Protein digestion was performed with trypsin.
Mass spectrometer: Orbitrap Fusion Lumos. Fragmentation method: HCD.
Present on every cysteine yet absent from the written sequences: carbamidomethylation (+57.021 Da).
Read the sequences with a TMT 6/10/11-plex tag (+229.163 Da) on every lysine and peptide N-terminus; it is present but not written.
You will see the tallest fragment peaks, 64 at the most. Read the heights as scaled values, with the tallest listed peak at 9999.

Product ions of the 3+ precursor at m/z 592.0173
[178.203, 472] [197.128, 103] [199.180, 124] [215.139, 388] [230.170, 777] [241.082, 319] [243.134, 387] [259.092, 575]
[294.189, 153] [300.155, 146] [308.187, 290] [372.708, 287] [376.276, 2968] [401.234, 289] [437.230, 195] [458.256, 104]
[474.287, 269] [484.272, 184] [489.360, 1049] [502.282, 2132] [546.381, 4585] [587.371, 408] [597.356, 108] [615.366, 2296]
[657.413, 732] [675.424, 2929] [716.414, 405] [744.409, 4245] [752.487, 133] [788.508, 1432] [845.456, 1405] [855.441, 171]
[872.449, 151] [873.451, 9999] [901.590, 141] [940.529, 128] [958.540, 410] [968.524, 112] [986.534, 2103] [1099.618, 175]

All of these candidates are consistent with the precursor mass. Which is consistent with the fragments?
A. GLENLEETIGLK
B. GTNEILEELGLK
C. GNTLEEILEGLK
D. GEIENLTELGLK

C. Compare the matched b and y ions: 3 for A, 7 for B, 13 for C and 5 for D.

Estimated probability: 0.99
Matched peaks:
- internal TL-H2O, 197.128
- internal TL, 215.139
- cleaved tag, 230.170
- internal EE-H2O, 241.082
- internal LE, 243.134
- internal EE, 259.092
- internal LEG, 300.155
- y1, 376.276
- b2, 401.234
- a3, 474.287
- b3-H2O, 484.272
- y2, 489.360
- b3, 502.282
- y3, 546.381
- a4, 587.371
- b4-H2O, 597.356
- b4, 615.366
- y4-H2O, 657.413
- y4, 675.424
- a5, 716.414
- b5, 744.409
- y5, 788.508
- a6, 845.456
- b6-H2O, 855.441
- b6, 873.451
- y6, 901.590
- a7, 958.540
- b7-H2O, 968.524
- b7, 986.534
- b8, 1099.618